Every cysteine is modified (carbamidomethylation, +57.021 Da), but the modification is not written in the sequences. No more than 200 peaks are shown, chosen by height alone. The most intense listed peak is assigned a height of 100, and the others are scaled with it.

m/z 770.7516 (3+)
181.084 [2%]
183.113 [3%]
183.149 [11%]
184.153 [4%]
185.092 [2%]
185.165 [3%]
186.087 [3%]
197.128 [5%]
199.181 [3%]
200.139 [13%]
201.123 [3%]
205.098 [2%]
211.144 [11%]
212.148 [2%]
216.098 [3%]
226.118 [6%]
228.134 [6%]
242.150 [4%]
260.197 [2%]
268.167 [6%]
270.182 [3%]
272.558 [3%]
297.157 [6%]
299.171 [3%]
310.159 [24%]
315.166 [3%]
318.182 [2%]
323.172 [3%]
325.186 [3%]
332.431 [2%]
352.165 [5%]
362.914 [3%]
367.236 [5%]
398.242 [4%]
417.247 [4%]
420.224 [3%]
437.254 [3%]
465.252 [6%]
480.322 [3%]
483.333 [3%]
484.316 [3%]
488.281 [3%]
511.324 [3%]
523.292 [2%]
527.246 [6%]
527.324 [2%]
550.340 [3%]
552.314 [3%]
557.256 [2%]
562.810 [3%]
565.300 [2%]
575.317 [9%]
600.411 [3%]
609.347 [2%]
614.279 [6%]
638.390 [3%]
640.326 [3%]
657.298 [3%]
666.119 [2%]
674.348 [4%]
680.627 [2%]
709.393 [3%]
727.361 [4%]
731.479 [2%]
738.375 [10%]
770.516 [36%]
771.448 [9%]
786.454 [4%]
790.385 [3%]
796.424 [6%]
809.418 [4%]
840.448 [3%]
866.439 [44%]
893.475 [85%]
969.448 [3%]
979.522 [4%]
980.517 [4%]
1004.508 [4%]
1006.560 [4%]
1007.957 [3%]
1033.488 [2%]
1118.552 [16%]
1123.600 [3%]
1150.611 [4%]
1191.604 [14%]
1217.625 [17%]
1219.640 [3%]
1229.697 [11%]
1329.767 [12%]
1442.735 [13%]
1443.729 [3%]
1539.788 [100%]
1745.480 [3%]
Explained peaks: b2 205.098 | y2 260.197 | int(LNS-H2O) 297.157 | int(LNS) 315.166 | int(GFL) 318.182 | int(PLN) 325.186 | b3 352.165 | a4 437.254 | b4 465.252 | int(PLNSD) 527.246 | y6 709.393 | y7 796.424 | y8 893.475 | y9 1006.560 | b11 1191.604
Ranked matches:
#1 FGFLISPLNSDLLPSSYQALK: probable, 90%
PTMs: none
Precursor mass error: +1.0 ppm
Bonds covered: 9 of 20
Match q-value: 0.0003
Taxon: Saccharomyces cerevisiae
Measured neutral mass: 2309.233 Da
Stretches of unproven order: F1-G2, I5-D11, S16-A19, L20-K21

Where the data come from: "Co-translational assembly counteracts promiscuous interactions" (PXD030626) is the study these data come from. The material is from Saccharomyces cerevisiae. Proteolysis: trypsin. The data come from Orbitrap Fusion Lumos. Fragment peaks have been charge-reduced to 1+ wherever their charge could be determined.